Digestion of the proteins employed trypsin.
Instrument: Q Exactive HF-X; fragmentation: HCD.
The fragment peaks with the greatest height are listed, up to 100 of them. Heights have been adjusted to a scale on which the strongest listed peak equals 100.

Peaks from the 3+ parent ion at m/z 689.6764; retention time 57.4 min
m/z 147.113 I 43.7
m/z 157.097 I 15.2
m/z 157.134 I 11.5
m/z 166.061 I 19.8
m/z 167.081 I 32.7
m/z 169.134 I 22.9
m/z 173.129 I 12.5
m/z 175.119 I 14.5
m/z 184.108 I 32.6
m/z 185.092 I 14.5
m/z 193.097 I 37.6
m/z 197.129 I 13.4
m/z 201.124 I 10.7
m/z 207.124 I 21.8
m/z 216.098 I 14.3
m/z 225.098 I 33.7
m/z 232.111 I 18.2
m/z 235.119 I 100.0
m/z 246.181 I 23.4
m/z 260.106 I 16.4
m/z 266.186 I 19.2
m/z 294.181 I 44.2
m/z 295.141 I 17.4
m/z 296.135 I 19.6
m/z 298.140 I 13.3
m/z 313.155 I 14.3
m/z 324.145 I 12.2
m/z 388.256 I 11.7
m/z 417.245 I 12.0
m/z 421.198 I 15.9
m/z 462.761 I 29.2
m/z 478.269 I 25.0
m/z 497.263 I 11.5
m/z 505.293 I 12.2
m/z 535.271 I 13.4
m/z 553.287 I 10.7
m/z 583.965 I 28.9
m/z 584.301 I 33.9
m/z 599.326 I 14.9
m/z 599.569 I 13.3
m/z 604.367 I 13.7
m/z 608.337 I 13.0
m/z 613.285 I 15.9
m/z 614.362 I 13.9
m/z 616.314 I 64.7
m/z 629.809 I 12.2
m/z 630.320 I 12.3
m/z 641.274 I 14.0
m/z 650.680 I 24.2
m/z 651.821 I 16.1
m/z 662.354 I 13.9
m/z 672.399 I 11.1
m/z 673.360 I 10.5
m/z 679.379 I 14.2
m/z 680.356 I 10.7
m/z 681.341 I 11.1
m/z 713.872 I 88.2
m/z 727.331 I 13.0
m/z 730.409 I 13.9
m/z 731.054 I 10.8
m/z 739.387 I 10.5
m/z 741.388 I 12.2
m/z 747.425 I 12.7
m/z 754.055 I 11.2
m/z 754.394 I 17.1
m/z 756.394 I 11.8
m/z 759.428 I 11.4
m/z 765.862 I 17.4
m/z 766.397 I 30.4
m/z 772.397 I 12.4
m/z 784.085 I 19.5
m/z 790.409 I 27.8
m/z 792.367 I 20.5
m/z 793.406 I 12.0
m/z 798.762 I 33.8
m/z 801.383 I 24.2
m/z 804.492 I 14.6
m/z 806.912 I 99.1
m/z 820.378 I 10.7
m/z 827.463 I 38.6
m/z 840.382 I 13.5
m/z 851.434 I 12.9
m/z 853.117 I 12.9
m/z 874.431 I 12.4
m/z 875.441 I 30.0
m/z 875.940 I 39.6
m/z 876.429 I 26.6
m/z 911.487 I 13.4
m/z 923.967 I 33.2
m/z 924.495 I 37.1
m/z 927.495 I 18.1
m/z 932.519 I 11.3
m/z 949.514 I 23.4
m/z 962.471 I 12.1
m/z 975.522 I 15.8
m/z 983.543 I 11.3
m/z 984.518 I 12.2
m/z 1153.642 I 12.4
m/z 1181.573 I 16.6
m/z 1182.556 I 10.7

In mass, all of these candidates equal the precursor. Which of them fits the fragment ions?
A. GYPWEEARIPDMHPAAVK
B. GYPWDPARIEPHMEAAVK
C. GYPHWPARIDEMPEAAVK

Answer C: GYPHWPARIDEMPEAAVK. Matched b and y ions by option: 6 for A, 6 for B and 10 for C.

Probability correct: 0.99
Peak annotations: y1 = 147.11 | y2 = 246.18 | y4 = 388.26 | y8 = 874.43 | y13(2+) = 713.87 | y14(2+) = 806.91 | y15(2+) = 875.44 | y15(3+) = 583.97 | y16(2+) = 923.97 | y16(3+) = 616.31 | b12(2+) = 727.33 | b14(2+) = 840.38 | a2 = 193.10 | int. PEA = 298.14 | int. PHW = 421.20 | y15(3+) iso1 = 584.30 | y15(2+) iso1 = 875.94